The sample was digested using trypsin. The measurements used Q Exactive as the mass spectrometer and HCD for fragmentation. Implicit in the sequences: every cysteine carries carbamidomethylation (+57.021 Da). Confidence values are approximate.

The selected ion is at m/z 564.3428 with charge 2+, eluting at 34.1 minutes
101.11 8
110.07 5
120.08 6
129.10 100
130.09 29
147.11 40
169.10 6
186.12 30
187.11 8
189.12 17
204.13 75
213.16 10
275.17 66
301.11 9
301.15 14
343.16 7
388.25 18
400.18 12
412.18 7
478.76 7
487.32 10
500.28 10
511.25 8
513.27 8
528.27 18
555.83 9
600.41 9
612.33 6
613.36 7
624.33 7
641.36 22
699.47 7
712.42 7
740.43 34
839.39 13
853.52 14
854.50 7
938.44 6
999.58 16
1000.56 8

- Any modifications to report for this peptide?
  Negative.

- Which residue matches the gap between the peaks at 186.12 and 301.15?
  The interval measures 115.03 and matches aspartate (D), residue mass 115.03.

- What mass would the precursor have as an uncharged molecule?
  Applying (m/z − 1.00728) × 2 yields 1126.671 Da.

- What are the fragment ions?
  101.11: a1
129.10: y1-H2O
130.09: y1-NH3
147.11: y1
169.10: b2-NH3
186.12: b2
187.11: y2-NH3
204.13: y2
213.16: VI internal
275.17: y3
301.11: GDQ internal
301.15: b3
343.16: DQV internal
388.25: y4
400.18: GDQV internal
412.18: b4-NH3
487.32: y5
500.28: a5
511.25: b5-NH3
528.27: b5
555.83: precursor-NH3++
600.41: y6
624.33: b6-NH3
641.36: b6
740.43: b7
853.52: b8
999.58: y10

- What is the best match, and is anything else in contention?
  KGDQVIVIAGK (confidence 0.99)

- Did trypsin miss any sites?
  1; cleavage was missed after K1.